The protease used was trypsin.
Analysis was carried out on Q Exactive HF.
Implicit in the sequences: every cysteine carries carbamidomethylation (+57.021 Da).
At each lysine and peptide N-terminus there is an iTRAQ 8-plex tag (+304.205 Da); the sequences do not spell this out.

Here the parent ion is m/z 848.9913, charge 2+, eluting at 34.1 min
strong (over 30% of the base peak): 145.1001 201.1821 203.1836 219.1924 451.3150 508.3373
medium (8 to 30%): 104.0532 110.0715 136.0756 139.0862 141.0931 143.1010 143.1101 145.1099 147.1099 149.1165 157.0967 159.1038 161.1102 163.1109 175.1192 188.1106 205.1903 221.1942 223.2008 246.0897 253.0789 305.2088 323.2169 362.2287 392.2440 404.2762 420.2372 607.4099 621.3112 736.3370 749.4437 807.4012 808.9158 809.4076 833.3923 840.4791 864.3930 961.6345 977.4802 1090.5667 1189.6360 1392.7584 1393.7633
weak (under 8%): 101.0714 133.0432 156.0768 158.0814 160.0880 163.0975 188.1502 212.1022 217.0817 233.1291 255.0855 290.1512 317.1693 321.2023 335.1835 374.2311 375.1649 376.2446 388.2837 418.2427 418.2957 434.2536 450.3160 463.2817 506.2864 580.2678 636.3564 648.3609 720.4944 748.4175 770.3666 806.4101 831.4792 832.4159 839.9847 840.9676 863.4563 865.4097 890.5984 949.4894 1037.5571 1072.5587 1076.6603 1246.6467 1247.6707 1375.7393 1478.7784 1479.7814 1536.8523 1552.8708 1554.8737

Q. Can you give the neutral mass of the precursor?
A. Multiplying (m/z − 1.00728) by 2 gives a neutral mass of 1695.968 Da.

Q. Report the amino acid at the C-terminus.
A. K = lysine.

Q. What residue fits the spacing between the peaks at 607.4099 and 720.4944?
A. They sit 113.0845 apart, and that matches leucine or isoleucine (L/I) (residue mass 113.0841).

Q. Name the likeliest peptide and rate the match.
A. SNDDAGLLVGK 99%

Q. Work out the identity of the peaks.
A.
mz,ion
451.3150,y1
508.3373,y2
736.3370,b4
977.4802,b7
1090.5667,b8
621.3112,b3
864.3930,b6
607.4099,y3
392.2440,b1
1189.6360,b9
840.4791,prec-NH3^2
961.6345,y7
949.4894,a7
839.9847,prec-H2O^2
720.4944,y4
1076.6603,y8
890.5984,y6
506.2864,b2
1246.6467,b10
1072.5587,b8-H2O

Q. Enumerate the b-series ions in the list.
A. b1, b2, b3, b4, b6, b7, b8, b9 and b10.

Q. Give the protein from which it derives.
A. protein-glutamine gamma-glutamyltransferase (A8QL63), residues 278 to 288 (other genes whose proteins hold it: 1).

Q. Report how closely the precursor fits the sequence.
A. Computed m/z 848.9881, giving +3.8 ppm error.